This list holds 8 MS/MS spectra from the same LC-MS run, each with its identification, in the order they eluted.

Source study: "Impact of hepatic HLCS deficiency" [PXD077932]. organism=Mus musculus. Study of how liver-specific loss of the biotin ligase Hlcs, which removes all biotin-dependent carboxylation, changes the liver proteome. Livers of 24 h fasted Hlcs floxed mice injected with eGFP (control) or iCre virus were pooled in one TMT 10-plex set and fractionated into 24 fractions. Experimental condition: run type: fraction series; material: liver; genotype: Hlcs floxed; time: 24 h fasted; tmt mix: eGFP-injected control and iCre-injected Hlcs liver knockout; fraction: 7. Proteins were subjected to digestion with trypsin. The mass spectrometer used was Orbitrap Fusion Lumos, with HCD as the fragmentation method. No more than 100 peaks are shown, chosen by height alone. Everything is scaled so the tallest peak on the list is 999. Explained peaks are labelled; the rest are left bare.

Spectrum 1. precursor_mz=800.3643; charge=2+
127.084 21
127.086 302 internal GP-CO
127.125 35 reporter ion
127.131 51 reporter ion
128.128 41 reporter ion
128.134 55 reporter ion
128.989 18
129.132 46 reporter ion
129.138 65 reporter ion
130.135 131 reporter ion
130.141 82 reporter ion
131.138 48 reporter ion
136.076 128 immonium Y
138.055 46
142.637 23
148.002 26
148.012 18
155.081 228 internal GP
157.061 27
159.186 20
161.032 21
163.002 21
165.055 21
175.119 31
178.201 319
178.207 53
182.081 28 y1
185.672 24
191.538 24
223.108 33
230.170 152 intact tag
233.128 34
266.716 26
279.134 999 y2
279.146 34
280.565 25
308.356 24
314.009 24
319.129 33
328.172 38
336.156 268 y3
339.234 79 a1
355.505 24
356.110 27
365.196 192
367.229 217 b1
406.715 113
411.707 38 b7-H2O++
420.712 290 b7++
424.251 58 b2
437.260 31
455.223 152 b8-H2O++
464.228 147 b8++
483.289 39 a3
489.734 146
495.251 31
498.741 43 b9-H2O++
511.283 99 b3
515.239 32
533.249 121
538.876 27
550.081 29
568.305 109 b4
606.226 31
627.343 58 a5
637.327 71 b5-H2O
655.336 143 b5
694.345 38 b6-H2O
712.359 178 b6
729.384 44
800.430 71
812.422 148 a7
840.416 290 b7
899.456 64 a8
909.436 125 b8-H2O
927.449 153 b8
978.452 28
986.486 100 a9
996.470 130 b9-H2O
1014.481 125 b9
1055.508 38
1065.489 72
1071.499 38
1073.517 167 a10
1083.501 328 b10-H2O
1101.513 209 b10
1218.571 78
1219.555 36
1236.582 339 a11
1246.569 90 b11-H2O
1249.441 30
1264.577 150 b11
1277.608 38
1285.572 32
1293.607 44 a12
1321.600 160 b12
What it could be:
* [TMT6plex]-HGSGSGQSSSYGPY (high, 99%)
Backbone bonds with an ion: 13 of 13; Peptide ends: one end was not made by the enzyme

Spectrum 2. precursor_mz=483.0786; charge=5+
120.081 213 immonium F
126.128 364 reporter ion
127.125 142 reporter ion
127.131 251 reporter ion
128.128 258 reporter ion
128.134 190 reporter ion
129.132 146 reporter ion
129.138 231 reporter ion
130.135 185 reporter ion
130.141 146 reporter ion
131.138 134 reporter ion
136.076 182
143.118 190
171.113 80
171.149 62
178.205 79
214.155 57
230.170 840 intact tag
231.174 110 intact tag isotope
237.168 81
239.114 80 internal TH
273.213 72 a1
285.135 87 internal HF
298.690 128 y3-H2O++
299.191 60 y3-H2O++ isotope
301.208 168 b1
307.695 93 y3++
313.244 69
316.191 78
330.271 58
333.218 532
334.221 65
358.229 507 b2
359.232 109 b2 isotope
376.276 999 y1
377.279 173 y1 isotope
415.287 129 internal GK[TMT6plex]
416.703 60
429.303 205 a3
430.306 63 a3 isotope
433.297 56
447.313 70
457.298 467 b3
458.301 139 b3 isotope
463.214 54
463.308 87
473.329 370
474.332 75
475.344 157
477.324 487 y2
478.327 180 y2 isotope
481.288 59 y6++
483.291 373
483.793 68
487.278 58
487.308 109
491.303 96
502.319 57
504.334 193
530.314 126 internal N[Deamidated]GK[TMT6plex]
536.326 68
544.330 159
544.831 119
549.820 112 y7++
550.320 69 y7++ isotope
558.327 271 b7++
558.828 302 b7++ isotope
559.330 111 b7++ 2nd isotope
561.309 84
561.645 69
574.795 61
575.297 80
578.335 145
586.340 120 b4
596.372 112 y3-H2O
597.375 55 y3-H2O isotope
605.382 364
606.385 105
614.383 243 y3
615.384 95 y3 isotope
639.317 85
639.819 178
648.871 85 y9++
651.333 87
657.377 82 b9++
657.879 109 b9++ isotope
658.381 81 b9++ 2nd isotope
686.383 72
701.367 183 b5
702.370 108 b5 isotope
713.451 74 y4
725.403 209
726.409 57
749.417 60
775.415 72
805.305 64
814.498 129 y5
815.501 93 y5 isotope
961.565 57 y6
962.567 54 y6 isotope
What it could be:
* [TMT6plex]-AGVEN[Deamidated]GK[TMT6plex]PTHFTVHTK[TMT6plex] (high, 99%)
Backbone bonds with an ion: 13 of 15

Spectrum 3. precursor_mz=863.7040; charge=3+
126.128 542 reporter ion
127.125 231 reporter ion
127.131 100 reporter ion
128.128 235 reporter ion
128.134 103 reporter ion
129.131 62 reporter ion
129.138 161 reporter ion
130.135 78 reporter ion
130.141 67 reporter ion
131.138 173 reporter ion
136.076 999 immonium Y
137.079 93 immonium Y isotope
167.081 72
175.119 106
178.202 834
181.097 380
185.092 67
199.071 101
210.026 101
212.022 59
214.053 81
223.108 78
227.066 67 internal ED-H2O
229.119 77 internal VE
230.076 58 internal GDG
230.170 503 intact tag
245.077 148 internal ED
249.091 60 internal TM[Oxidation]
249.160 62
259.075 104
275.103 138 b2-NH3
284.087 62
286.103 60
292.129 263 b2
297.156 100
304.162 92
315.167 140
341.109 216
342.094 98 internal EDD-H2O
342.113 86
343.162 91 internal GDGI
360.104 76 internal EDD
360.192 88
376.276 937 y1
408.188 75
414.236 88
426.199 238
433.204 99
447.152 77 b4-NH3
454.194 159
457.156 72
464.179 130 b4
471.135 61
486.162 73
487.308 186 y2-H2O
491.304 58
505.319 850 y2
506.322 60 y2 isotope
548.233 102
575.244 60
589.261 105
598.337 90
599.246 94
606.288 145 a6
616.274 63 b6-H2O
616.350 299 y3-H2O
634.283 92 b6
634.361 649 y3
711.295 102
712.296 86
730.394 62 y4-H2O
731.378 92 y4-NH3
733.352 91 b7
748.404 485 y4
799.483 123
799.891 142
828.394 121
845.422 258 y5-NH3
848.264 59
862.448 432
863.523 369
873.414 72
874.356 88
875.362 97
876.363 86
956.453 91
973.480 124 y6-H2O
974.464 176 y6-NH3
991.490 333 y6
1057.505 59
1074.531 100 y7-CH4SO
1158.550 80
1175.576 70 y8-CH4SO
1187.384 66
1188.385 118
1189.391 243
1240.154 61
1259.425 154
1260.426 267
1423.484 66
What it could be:
* YQGDGIVEDDEETM[Oxidation]ENNEEK[TMT6plex] (high, 99%)
Backbone bonds with an ion: 9 of 19

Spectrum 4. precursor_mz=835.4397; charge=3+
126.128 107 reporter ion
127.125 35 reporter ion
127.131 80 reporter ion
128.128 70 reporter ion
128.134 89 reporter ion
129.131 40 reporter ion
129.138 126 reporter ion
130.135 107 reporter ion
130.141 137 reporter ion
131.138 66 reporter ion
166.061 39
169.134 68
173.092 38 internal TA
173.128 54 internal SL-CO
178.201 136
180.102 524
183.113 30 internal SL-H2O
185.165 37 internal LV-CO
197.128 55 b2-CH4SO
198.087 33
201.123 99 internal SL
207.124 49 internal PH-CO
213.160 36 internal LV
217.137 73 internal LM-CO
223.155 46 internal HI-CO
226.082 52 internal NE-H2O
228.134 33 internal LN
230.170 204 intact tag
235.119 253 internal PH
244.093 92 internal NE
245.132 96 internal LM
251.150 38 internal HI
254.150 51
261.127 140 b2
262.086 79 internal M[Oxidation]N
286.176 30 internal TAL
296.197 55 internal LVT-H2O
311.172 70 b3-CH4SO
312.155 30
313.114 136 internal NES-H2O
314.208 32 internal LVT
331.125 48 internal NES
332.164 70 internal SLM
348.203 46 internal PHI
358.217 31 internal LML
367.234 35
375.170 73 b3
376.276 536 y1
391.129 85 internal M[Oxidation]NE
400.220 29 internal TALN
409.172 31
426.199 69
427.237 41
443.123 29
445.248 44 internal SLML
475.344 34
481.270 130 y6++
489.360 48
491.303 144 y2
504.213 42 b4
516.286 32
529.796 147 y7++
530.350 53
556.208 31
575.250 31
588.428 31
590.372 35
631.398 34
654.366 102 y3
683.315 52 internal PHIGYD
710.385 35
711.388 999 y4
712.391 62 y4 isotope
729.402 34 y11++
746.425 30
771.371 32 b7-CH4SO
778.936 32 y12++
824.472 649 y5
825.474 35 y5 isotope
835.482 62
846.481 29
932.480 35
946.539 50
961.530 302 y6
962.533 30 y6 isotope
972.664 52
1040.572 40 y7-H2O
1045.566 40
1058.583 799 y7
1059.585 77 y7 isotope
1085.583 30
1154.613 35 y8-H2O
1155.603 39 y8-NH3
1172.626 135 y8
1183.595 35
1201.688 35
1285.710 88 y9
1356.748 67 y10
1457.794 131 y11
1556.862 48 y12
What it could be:
* LM[Oxidation]NESLMLVTALNPHIGYDK[TMT6plex] (fairly high, 95%)
Backbone bonds with an ion: 15 of 19

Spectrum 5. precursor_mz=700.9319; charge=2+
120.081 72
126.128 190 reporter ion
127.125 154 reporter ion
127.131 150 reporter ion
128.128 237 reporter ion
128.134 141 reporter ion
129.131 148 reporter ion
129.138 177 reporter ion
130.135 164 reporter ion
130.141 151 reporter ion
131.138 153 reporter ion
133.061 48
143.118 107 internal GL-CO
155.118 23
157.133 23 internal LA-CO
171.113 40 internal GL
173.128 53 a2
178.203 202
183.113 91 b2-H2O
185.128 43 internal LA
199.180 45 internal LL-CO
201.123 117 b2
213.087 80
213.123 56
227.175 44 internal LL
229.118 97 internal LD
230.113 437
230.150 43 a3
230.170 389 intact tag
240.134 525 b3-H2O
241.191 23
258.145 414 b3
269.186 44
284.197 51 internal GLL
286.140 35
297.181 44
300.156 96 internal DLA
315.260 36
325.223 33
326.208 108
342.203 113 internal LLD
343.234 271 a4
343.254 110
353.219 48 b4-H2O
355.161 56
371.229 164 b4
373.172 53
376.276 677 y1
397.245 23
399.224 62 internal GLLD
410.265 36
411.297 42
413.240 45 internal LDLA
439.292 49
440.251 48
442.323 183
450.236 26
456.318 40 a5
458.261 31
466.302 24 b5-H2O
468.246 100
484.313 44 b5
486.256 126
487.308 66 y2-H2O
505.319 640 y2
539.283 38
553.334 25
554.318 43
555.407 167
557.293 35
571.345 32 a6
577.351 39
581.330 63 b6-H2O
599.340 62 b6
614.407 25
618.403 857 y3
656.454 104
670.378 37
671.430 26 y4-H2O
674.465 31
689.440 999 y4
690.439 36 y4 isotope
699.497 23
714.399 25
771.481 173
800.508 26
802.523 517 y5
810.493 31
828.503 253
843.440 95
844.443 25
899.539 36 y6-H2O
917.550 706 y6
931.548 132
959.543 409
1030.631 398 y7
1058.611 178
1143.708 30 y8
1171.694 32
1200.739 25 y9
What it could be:
* LSGLLDLALEK[TMT6plex] (high, 99%)
Backbone bonds with an ion: 9 of 10

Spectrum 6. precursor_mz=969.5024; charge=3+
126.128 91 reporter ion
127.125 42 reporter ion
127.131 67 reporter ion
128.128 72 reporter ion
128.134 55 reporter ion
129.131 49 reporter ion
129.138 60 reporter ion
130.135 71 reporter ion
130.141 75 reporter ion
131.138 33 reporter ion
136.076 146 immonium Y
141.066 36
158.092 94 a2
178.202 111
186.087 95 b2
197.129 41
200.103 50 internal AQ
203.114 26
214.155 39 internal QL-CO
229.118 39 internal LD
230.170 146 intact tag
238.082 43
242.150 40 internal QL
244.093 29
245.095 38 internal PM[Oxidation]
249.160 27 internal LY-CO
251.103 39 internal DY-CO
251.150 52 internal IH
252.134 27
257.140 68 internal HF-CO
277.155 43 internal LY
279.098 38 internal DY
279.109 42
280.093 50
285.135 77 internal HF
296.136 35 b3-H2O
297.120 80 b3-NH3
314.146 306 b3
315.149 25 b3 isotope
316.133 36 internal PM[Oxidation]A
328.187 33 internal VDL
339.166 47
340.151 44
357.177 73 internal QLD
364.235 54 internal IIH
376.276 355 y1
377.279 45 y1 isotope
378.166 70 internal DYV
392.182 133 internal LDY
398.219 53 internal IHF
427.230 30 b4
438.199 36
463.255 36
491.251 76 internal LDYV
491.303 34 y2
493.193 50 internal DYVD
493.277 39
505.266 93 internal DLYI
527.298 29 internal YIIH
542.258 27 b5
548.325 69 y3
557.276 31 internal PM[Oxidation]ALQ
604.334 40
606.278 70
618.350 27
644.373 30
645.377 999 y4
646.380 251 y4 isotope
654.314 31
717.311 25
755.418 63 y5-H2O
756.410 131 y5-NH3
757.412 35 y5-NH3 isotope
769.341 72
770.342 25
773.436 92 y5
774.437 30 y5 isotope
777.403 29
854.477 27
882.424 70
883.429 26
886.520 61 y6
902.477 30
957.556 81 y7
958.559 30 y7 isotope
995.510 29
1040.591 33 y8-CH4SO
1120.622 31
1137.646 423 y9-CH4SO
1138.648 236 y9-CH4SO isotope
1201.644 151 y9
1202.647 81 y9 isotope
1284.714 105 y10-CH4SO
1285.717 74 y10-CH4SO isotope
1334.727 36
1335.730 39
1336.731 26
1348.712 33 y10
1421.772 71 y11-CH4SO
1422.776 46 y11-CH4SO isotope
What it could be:
* NAQLDYVDLYIIHFPM[Oxidation]ALQPGDK[TMT6plex] (fairly high, 95%)
Backbone bonds with an ion: 13 of 22

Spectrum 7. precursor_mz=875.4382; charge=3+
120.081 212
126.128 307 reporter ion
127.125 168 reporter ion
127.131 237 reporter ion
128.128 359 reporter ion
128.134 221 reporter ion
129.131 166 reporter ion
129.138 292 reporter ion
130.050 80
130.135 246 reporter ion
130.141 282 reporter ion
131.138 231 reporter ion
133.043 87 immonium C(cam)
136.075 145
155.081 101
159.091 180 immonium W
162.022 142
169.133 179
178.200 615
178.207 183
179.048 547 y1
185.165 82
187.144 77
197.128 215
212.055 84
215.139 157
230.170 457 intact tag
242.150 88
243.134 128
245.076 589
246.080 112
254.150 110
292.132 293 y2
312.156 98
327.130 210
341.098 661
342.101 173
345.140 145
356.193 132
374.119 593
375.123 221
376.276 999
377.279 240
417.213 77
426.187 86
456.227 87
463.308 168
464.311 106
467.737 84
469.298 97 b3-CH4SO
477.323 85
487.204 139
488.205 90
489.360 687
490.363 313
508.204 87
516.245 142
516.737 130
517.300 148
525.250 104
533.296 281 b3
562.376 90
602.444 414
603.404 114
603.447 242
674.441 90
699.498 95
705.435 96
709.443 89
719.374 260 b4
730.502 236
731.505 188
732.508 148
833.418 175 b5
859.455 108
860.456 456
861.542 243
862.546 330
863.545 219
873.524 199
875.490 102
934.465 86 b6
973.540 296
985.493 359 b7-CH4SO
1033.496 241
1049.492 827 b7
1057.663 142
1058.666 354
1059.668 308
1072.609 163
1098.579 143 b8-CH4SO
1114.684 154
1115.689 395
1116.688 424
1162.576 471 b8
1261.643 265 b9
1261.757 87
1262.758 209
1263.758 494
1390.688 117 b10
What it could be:
* [TMT6plex]-GM[Oxidation]VWNTDLVETLELQNLMLC[Carbamidomethyl] (fairly high, 95%)
Backbone bonds with an ion: 10 of 19; Peptide ends: one end was not made by the enzyme

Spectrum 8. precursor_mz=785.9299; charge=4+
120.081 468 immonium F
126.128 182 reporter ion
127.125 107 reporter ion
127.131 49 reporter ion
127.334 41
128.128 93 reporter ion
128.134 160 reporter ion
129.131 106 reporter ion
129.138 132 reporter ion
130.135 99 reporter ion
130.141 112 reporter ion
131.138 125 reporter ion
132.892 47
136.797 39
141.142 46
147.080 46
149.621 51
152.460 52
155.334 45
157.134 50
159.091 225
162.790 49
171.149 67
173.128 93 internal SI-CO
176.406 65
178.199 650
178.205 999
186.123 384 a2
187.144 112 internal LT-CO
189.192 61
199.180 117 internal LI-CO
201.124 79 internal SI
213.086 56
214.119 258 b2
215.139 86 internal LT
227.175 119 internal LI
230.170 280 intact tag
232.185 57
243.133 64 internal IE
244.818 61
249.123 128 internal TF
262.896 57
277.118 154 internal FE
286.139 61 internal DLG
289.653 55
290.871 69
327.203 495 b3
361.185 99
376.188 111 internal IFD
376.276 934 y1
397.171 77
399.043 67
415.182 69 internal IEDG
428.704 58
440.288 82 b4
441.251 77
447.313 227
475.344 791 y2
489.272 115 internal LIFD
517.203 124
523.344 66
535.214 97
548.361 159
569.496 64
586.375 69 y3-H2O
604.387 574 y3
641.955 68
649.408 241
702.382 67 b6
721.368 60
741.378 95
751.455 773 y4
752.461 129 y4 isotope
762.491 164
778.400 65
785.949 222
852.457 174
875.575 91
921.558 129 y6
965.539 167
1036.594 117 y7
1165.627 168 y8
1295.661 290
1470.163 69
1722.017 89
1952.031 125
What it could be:
* NVLIFDLGGGTFDVSILTIEDGIFEVK[TMT6plex] (fairly high, 90%)
Backbone bonds with an ion: 11 of 26